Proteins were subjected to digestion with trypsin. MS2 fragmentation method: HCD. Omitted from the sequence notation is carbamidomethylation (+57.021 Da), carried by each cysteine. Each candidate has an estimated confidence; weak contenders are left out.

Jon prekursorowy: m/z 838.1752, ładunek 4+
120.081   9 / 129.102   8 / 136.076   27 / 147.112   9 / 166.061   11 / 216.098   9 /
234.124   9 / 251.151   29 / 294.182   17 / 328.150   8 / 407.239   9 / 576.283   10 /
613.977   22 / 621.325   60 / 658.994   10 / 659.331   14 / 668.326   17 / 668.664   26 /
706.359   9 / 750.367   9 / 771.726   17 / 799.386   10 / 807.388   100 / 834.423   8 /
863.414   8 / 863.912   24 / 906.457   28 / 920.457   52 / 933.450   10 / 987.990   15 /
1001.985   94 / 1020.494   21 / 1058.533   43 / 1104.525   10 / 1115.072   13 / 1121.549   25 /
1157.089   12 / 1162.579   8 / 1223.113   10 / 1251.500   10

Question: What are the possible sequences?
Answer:
1. IHGVLYYVEHRDDELYILTNVGEPTEFK (0.99)

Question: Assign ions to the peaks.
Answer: {"immonium F": 120.08, "y_1-H2O+": 129.10, "immonium Y": 136.08, "y_1+": 147.11, "int(TN)": 216.10, "b_2+": 251.15, "y_2+": 294.18, "int(EPT)": 328.15, "b_4+": 407.24, "b_14+++": 576.28, "b_15+++": 613.98, "y_5+": 621.33, "b_16+++": 668.33, "b_16+++ isotope": 668.66, "y_6+": 750.37, "b_13++": 799.39, "y_7+": 807.39, "b_14++": 863.91, "y_8+": 906.46, "b_15++": 920.46, "b_16++": 1001.99, "y_9+": 1020.49, "b_17++": 1058.53, "y_10-NH3+": 1104.53, "b_18++": 1115.07, "y_10+": 1121.55, "b_19-NH3++": 1157.09}

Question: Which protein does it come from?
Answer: Prolyl endopeptidase-like (PREPL, Q4J6C6), residues 296 to 323.